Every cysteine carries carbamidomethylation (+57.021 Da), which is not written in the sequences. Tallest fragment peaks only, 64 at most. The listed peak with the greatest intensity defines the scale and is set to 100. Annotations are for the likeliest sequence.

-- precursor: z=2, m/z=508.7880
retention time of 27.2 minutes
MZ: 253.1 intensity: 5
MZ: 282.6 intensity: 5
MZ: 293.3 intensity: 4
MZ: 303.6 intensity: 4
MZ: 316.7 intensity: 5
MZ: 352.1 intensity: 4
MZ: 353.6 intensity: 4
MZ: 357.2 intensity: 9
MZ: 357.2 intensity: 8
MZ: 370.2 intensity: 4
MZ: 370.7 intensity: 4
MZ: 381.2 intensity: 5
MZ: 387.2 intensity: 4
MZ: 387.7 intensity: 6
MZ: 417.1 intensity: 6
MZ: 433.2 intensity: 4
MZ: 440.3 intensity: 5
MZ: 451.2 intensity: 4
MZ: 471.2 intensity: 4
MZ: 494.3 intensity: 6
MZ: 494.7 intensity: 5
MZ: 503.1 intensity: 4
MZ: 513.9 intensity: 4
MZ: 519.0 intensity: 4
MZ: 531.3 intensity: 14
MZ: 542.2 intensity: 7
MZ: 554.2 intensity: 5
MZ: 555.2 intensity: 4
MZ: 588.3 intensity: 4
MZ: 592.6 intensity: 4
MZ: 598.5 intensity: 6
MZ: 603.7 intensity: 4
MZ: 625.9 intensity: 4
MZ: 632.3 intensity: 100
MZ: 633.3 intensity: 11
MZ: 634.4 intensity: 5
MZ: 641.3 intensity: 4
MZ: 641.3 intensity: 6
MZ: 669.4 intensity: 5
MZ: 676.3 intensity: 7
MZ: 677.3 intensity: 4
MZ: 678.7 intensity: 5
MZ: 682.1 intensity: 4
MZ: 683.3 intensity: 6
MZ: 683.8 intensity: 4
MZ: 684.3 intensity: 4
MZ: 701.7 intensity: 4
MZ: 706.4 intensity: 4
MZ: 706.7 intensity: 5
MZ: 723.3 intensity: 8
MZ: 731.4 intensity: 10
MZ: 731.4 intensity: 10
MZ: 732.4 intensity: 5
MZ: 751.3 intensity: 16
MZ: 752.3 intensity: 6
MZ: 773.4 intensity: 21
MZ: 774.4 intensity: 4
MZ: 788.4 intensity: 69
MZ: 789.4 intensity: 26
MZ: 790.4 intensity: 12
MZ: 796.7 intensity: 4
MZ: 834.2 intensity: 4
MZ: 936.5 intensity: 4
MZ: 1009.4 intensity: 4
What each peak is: y3 +IVR (387.2); y5 +SG (531.3); y6 +T (632.3); y7 +V (731.4); y8 +G (788.4); y3-NH3 (370.2); a4 (357.2); y6 13C (633.3); y7 13C (732.4); y8 13C (789.4)
Suggested sequence: DLGVTSGIVR (confidence 99%)
Molecular formula: C43H77N13O15; Precursor error: -4.7 ppm; Share of listed intensity explained: 46%; Bond coverage: 5 of 9; From protein: Cytoskeletal protein (Q39720); Order taken from the database: D1-L2, S6-G7, I8-R10

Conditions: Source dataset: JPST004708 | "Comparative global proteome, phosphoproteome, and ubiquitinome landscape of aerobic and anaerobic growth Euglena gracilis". Species: Euglena gracilis. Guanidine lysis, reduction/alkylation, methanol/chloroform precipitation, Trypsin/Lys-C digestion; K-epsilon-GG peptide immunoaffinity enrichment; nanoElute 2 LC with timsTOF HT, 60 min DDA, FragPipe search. Sample details: strain: NIES-48; material: cells; treatment: anaerobic (sealed, dark, no shaking, 2 days); medium: nitrogen-free modified Cramer-Myers medium pH 3.5; extract: K-epsilon-GG ubiquitin remnant peptide enrichment; method: timsTOF HT, 60 min gradient, DDA. Cleaved with trypsin. Fragments were measured at unit resolution, so match them within 0.5 m/z.